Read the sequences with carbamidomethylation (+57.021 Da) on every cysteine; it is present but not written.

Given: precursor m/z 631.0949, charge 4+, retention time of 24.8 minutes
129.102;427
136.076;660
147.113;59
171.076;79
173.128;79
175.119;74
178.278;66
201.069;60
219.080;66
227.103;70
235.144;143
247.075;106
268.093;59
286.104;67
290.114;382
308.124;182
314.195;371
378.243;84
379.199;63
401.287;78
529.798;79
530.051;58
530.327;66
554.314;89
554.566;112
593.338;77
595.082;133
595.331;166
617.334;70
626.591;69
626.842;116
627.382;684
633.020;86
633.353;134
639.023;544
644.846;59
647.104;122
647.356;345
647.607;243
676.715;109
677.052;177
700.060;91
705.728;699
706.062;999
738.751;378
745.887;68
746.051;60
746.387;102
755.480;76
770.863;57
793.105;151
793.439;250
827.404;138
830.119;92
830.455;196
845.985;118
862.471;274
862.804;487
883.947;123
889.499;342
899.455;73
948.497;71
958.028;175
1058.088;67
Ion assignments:
y18(3+) iso1: 706.062
y18(3+): 705.728
y5: 627.382
imm Y: 136.076
y16(3+): 639.023
b3-H2O: 290.114
y19(3+): 738.751
y5(2+): 314.195
y15(2+): 889.499
y20(3+) iso1: 793.439
b3: 308.124
y17(3+) iso1: 677.052
y16(2+): 958.028
y20(4+) iso1: 595.331
y20(3+): 793.105
b15(2+): 827.404
y20(4+): 595.082
b16(2+): 883.947
y14(2+): 845.985
precursor-NH3(4+): 626.842
y19(4+) iso1: 554.566
y17(3+): 676.715
y19(4+): 554.314
y6(2+): 378.243
y3: 401.287
y15(3+): 593.338
y6: 755.480
y1: 175.119
PE internal: 227.103
precursor-H2O(4+): 626.591
y18(2+): 1058.088
y4: 530.327
b14(2+): 770.863
Interpretation: GSYVSIHSSGFRDFLLKPELLR
How sure: secure, 99%
Other contenders: n/a
Precursor error: +0.6 ppm
Bond coverage: 14 of 21
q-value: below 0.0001
Stretches of unproven order: G1-S2, S9-F14

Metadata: Species: Mus musculus. Experimental condition: material: chromatoid body from testis; genotype: control (Smg6 floxed, Ngn3-Cre negative); extract: DDX4 immunoprecipitation (chromatoid body isolation). Protein digestion was performed with trypsin. Instrument: LTQ Orbitrap Elite, HCD.